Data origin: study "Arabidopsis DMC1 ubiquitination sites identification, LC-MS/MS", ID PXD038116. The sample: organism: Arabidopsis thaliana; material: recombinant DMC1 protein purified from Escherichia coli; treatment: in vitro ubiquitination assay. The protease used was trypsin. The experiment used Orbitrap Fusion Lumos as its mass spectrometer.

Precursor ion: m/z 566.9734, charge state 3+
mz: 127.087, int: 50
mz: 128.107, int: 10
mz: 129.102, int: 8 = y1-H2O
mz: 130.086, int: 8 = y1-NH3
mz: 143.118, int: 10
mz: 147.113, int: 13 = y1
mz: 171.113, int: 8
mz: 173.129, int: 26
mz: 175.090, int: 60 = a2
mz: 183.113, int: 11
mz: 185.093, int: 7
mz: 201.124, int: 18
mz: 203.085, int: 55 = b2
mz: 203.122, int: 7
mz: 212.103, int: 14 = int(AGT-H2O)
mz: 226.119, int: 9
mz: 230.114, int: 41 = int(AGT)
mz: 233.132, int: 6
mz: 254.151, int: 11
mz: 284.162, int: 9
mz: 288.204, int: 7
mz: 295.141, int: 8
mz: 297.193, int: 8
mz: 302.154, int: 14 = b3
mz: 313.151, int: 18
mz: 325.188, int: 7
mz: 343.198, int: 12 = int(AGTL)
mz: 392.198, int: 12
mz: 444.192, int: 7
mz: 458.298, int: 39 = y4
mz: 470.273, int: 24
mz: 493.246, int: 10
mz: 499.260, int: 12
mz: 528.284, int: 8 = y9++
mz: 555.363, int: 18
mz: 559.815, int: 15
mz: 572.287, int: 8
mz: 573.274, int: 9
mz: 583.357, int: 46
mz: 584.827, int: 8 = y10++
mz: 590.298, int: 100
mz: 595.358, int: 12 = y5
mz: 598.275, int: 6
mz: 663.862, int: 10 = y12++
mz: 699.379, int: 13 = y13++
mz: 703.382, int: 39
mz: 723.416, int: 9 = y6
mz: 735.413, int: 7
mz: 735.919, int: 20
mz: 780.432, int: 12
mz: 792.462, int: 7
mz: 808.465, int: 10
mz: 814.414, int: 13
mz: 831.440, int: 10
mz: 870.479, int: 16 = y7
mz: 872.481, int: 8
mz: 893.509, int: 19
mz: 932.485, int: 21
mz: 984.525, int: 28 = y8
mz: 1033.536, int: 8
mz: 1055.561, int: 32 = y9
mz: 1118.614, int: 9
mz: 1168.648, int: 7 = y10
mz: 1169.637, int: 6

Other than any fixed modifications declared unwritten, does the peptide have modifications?
The answer is no.

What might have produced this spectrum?
AMVAGTLANFQHPTLK
P(correct): 99%

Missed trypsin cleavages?
The peptide contains none.

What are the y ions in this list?
y1, y4, y5, y6, y7, y8, y9, y10, y12 and y13.

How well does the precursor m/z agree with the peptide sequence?
Since the calculated m/z is 566.9714, the error works out to +3.6 ppm.

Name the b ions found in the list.
b2 and b3.